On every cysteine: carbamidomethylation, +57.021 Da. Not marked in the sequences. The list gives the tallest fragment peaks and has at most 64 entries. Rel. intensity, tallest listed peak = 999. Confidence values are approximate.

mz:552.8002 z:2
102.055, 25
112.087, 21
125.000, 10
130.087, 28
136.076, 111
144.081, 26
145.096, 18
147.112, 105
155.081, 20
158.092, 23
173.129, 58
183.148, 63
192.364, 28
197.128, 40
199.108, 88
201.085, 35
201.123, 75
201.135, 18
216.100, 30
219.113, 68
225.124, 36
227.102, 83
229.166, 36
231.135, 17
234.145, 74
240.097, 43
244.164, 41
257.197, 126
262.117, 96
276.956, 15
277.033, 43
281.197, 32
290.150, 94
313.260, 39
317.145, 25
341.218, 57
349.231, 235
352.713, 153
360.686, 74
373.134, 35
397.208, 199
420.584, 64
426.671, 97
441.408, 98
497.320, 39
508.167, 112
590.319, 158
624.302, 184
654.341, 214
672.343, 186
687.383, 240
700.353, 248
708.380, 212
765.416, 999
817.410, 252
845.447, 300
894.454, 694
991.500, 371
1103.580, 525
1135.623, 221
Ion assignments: 147.112 y1, 234.145 y2, 765.416 y7, 894.454 y8, 991.500 y9, 397.208 b4, 708.380 b7, 130.087 y1-NH3, 183.148 a2, 102.055 imm E, 136.076 imm Y
Possible sequences:
1) LPEGPTLYSK, 0.99
Molecular formula: C51H81N11O16
Precursor error: -0.4 ppm
Bond coverage: 7 of 9
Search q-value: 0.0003
Organism: Chlamydomonas reinhardtii

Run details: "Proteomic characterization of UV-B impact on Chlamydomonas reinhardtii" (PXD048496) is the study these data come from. The biological material was derived from Chlamydomonas reinhardtii. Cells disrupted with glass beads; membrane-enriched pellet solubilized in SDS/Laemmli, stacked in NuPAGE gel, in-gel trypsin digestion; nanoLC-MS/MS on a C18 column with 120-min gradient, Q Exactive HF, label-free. The sample: material: cells, membrane-enriched pellet; treatment: control (UV-B blocked); time: 16 h; medium: High Salt Medium. For digestion, trypsin was used. Mass spectrometer used: Q Exactive HF.